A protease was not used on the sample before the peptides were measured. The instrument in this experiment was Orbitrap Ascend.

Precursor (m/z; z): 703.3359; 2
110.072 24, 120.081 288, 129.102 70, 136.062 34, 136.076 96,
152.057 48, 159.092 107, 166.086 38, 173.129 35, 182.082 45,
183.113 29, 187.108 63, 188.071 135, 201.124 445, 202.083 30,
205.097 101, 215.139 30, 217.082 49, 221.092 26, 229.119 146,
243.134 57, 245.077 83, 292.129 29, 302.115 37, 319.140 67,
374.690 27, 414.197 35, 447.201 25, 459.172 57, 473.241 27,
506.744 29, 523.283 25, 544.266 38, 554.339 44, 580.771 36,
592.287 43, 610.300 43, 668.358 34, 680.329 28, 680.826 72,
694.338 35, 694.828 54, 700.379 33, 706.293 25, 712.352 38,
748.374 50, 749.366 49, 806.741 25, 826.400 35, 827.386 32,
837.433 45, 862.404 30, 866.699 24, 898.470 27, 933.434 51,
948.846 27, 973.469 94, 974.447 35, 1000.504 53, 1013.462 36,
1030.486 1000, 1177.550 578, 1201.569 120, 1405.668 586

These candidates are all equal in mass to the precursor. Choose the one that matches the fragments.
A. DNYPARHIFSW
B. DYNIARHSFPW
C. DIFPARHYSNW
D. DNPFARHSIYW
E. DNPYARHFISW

The answer is DIFPARHYSNW, option C. b and y ions matched in the spectrum: 3 for A, 2 for B, 14 for C, 2 for D and 3 for E.

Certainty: firm, 99%
Assigned peaks: 110.072 immonium H | 120.081 immonium F | 136.076 immonium Y | 159.092 immonium W | 201.124 a2 | 202.083 int. SN | 205.097 y1 | 229.119 b2 | 302.115 y2-NH3 | 319.140 y2 | 473.241 b4 | 506.744 y8-H2O++ | 544.266 b9++ | 580.771 y9-NH3++ | 592.287 b10-H2O++ | 694.338 parent-H2O++ | 694.828 parent-NH3++ | 700.379 b6 | 706.293 y5 | 712.352 int. PARHYS | 837.433 b7 | 862.404 y6 | 933.434 y7 | 1000.504 b8 | 1013.462 y8-NH3 | 1030.486 y8 | 1177.550 y9 | 1201.569 b10 | 1405.668 parent